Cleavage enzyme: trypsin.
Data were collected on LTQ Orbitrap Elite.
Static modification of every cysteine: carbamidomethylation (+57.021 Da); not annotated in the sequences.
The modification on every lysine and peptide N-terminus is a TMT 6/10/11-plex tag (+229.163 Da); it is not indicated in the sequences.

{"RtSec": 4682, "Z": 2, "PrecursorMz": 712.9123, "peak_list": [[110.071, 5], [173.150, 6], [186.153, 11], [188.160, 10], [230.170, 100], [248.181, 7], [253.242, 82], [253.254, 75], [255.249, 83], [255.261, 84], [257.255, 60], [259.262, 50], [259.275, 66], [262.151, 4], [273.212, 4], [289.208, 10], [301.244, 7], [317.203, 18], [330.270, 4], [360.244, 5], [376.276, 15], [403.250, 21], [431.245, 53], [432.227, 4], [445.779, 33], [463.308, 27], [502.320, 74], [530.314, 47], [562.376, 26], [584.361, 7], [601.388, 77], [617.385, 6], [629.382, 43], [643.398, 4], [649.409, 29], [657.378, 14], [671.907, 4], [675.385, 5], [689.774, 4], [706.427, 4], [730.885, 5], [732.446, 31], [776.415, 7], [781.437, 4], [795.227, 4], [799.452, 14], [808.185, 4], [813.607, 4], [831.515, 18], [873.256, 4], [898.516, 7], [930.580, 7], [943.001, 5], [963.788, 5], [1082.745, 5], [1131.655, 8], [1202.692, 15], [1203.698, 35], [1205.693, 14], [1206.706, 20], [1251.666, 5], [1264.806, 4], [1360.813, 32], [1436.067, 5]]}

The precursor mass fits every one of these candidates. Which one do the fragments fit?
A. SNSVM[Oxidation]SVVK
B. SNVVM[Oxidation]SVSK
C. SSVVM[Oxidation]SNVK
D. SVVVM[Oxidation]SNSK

Candidate B: SNVVM[Oxidation]SVSK. Counting the matched b and y ions gives 3 for A, 9 for B, 2 for C and 3 for D.

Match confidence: very high, 99%
Assigned peaks:
| m/z | ion |
|---|---|
| 230.170 | cleaved tag |
| 289.208 | a1 |
| 317.203 | b1 |
| 376.276 | y1 |
| 403.250 | a2 |
| 431.245 | b2 |
| 463.308 | y2 |
| 502.320 | a3 |
| 530.314 | b3 |
| 562.376 | y3 |
| 601.388 | a4 |
| 629.382 | b4 |
| 649.409 | y4 |
| 732.446 | y5-CH4SO |
| 776.415 | b5 |
| 799.452 | b6-CH4SO |
| 831.515 | y6-CH4SO |
| 898.516 | b7-CH4SO |
| 930.580 | y7-CH4SO |